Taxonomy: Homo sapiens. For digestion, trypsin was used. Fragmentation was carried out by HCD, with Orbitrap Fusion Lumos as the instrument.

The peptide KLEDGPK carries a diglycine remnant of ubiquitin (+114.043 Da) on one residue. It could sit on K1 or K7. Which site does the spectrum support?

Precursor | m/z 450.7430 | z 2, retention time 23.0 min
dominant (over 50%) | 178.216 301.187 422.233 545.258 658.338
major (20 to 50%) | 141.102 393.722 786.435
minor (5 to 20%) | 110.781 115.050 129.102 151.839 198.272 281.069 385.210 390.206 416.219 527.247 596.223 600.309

K1 carries the modification: K[GG]LEDGPK. On the basis of y3 at 301.187, y5 at 545.258 and y6 at 658.338, the site that fits is K1, not K7.

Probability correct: 0.99
Peak labels: y1-H2O (129.10) | y3 (301.19) | y4 (416.22) | y5-H2O (527.25) | y5 (545.26) | b4 (600.31) | y6 (658.34)